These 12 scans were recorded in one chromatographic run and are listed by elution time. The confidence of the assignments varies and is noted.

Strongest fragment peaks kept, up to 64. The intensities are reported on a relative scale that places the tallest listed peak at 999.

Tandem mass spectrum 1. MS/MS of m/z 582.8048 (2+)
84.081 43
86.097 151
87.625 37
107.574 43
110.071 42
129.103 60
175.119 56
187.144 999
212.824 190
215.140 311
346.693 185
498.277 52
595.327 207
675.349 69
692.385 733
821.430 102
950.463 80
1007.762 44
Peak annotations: y1 175.119, y4 498.277, y5 595.327, y6 692.385, y6++ 346.693, y7 821.430, y8 950.463, b2 215.140, y6-NH3 675.349, a2 187.144, imm L/I 86.097, imm H 110.071
Top candidate: TLEEPPAH(ox)VR - medium; else TLEEPP(ox)AHVR - very low
The fragments leave the site open.

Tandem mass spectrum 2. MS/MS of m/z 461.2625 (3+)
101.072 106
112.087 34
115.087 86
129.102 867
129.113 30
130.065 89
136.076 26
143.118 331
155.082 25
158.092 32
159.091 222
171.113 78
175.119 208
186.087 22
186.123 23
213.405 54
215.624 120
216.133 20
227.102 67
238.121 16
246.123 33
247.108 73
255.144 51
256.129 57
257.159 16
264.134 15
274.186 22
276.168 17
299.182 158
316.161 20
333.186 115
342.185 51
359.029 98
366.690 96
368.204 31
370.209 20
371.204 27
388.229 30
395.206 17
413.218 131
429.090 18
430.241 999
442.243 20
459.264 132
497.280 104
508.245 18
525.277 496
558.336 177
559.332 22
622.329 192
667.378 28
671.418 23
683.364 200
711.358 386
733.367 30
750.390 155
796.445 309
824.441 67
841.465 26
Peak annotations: nothing assigned
Top candidate: unknown

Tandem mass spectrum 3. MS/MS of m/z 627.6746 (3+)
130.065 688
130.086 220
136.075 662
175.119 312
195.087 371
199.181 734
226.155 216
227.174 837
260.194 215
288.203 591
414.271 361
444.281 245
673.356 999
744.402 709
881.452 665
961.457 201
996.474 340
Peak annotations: nothing assigned
Top candidate: unassigned

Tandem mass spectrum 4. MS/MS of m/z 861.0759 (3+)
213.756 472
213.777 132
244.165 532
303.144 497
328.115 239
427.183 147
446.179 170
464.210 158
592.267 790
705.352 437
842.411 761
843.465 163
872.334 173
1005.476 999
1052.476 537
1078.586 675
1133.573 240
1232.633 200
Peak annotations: y4 464.210, y6 592.267, y7 705.352, y8 842.411, y9 1005.476, y10 1133.573, y11 1232.633, y20++ 1052.476, int PDD 328.115, int PDDV 427.183
Top candidate: GGSFKPDDVEGSGDVKYHLGASSDR selected as M+1 - fairly high
Backbone bonds with an ion: 8 of 24
Order not shown by the fragments: G1-K5, P6-D14, G20-A21, S22-R25

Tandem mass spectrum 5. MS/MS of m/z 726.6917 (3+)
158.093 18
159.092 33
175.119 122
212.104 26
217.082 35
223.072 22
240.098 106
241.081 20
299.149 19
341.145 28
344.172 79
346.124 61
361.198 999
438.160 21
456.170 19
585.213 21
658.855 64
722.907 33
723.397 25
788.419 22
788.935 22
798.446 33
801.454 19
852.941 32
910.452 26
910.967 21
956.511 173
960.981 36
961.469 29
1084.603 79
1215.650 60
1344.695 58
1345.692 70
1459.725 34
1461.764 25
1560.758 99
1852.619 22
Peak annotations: nothing assigned
Top candidate: no peptide assigned

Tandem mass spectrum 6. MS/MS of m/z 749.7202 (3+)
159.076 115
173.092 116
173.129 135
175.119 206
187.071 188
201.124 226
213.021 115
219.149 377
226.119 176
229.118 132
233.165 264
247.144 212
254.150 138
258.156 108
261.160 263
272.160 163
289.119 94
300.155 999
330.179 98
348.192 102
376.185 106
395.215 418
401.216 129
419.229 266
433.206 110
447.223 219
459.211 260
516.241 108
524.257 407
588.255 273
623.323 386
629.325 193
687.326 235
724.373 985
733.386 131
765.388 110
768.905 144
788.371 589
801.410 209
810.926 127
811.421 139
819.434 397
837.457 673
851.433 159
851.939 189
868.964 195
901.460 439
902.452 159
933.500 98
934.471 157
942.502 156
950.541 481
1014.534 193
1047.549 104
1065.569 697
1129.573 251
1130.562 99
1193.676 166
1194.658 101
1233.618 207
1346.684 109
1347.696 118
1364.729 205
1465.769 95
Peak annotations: nothing assigned
Top candidate: none found

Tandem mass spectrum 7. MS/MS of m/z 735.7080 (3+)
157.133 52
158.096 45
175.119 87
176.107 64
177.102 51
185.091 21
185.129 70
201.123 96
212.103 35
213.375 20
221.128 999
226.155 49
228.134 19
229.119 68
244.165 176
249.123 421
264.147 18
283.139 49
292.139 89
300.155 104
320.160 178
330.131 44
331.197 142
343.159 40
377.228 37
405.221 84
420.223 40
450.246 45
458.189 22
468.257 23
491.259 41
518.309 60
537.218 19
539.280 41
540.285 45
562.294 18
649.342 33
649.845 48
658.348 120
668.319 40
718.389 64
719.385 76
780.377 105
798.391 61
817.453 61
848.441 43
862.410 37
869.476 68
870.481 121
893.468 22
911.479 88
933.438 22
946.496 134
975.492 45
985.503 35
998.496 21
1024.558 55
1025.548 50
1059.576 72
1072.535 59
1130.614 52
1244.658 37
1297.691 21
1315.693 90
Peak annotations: y2 244.165, y3 331.197, y4 468.257, y6 798.391, y7 911.479, y8 1024.558, y11 1315.693, y11++ 658.348, b2 249.123, b3 320.160, y2-H2O 226.155, y4-H2O 450.246, y6-H2O 780.377, y7-H2O 893.468, y11-H2O 1297.691, y11-H2O++ 649.342, a2 221.128, int AL-CO 157.133, int SP 185.091, int AL 185.129, int LD-CO 201.123, int LN 228.134, int LD 229.119, int PGH 292.139, int ALD 300.155, int DLN 343.159, int PGHI 405.221, int DLND 458.189, int PGHIL 518.309, y11-H2O++ isotope 649.845
Top candidate: TFALDLNDPGHILW(ox)QHSPK - medium

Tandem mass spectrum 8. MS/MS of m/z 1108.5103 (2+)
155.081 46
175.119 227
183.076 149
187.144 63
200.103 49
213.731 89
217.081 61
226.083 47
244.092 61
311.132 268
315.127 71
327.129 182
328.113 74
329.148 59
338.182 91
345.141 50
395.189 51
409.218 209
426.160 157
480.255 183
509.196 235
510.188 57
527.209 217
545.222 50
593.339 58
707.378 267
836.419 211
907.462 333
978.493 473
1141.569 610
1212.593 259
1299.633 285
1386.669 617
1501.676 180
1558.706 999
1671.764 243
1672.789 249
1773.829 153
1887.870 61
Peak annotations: y1 175.119, y2 338.182, y3 409.218, y14 1501.676, y15 1558.706, y18 1887.870, b3 329.148, b5 545.222, b2-H2O 183.076, b3-H2O 311.132, b4-H2O 426.160, b5-H2O 527.209, int AQD 315.127, int QDT-H2O 327.129, int QDT 345.141
Top candidate: Q(deam)AQDTLGEASAYASENLGAYR - medium; else QAQ(deam)DTLGEASAYASENLGAYR - very low
Protein: ATP-binding cassette, subfamily B (SAMN04488557_0839, A0A1I7MZB7)

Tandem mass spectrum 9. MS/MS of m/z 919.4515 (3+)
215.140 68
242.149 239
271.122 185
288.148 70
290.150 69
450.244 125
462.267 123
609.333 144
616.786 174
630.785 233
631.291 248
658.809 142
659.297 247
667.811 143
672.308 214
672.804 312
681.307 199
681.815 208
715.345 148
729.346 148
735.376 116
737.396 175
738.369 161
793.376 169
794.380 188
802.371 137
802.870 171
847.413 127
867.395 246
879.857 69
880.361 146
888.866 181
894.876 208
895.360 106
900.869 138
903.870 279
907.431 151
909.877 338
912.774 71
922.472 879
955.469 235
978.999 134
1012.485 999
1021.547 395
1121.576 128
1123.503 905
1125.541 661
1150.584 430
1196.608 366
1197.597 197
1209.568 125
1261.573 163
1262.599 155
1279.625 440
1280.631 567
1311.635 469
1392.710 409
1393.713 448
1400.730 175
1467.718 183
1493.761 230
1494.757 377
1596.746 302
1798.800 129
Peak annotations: y4 462.267, y5 609.333, y6 737.396, y8 922.472, y9 1021.547, y10 1150.584, y11 1279.625, y12 1392.710, y13 1493.761, y23++ 1311.635, b2 288.148, b7 793.376, b8 907.431, b10 1123.503, b11++ 630.785, b12++ 681.307, b14++ 802.371, y11-NH3 1262.599, y13-H2O++ 738.369, b2-NH3 271.122, b12-H2O++ 672.308, b13-NH3++ 729.346, precursor-NH3+++ 912.774, int TL 215.140, b11++ isotope 631.291, b12-H2O++ isotope 672.804, b12++ isotope 681.815, b7 isotope 794.380, b14++ isotope 802.870, y11 isotope 1280.631, y12 isotope 1393.713, y13 isotope 1494.757
Top candidate: MRFGIGMNTDHTLEEVGQQFSVTR selected as M+3 - high
Backbone bonds with an ion: 14 of 23
Order not shown by the fragments: F3-M7, T9-D10, G17-Q18, S21-R24

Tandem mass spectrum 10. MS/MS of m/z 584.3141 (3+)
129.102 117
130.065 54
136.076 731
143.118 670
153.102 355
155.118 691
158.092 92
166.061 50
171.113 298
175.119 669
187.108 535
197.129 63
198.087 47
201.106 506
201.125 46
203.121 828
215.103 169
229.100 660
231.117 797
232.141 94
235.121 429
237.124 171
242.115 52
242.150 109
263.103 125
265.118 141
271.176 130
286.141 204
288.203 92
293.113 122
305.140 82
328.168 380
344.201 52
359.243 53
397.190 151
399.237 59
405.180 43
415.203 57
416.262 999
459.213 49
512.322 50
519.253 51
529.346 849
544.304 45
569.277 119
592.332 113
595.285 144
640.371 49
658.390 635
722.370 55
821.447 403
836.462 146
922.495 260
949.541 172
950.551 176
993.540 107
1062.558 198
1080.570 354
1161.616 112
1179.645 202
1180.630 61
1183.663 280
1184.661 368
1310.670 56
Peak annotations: nothing assigned
Top candidate: none found

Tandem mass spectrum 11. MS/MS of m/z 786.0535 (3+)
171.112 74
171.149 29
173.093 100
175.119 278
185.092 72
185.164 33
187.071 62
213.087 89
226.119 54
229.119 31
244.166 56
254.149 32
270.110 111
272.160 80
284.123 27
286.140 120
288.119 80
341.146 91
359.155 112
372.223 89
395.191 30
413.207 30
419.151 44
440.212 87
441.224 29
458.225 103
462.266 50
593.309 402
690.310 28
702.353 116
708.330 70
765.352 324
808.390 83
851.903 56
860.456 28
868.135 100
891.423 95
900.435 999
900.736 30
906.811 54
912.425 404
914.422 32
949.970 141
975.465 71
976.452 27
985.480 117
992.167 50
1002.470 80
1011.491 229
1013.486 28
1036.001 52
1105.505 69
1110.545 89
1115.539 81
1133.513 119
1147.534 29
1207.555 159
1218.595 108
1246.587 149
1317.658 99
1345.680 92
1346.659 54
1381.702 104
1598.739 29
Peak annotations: y1 175.119, y4 462.266, y5 593.309, y6 708.330, y7 765.352, y8 912.425, y9 1011.491, y10 1110.545, y13 1381.702, y15++ 808.390, y16++ 851.903, y17++ 900.435, y18++ 949.970, y19++ 985.480, y20++ 1036.001, b3 286.140, b5 458.225, b12 1133.513, b13 1246.587, b14 1345.680, y6-H2O 690.310, y15-NH3 1598.739, y17-H2O++ 891.423, b5-H2O 440.212, a12 1105.505, a13 1218.595, a14 1317.658, int AV 171.112, int TA 173.093, int PS 185.092, int GE 187.071, int TAV-H2O 254.149, int GET-H2O 270.110, int TAV 272.160, int GET 288.119, int GETA 359.155, int PSPD(na) 419.151
Top candidate: VGETAVPSPDSALVVFGDMSSLR plus a sodium ion in place of a proton (+21.982 Da), site not determined - fairly high
Protein: Secretion protein HlyD (HYPDE_38138, N0B6R3)

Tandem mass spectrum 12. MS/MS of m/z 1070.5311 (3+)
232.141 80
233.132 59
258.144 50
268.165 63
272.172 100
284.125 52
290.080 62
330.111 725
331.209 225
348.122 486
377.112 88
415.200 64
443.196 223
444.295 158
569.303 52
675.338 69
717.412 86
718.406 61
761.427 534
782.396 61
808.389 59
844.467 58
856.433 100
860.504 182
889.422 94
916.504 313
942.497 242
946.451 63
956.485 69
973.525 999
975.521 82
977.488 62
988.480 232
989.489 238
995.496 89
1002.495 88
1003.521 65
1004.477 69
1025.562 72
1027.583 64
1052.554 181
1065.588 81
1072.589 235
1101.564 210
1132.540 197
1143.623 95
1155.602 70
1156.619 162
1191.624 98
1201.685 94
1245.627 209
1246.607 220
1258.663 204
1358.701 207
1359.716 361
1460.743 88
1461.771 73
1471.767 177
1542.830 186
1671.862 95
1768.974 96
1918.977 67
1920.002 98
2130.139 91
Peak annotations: y6 675.338, y8 946.451, y9 1132.540, y10 1245.627, y11 1358.701, y12 1471.767, y13 1542.830, y14 1671.862, y16 1920.002, y18 2130.139, b3 348.122, y4-H2O 415.200, b3-CH4SO 284.125, b3-H2O 330.111, b4-H2O 443.196, int C(cam)ES 377.112, y11 isotope 1359.716
Top candidate: EAM(ox)IAGLC(cam)ESPLTFQ(deam)AIIIWRDELNDGK selected as M+2 - fairly high
Backbone bonds with an ion: 11 of 27
Protein: RNA polymerase sigma factor RpoD (rpoD, A0A1I7NWS9)
Order not shown by the fragments: E1-M3, I4-S10, P11-L12, T13-F14, R21-D22, E23-K28

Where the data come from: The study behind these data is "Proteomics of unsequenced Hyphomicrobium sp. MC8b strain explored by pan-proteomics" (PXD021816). Material from Hyphomicrobium sp. MC8b was analysed. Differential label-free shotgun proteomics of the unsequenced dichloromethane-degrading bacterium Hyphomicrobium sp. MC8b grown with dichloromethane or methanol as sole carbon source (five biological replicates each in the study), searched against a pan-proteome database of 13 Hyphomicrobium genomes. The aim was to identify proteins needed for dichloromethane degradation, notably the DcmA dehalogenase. Cell pellets lysed in LDS buffer with bead beating; short SDS-PAGE, single gel band in-gel trypsin digestion; nanoLC C18 90-min gradient on Q Exactive HF, Top20 data-dependent HCD, label-free quantification. Sample details: strain: MC8b; material: cells; medium: mineral minimal medium; time: exponential phase; genome: PRJEB40967. Protease used: trypsin. Acquisition was done on Q Exactive HF.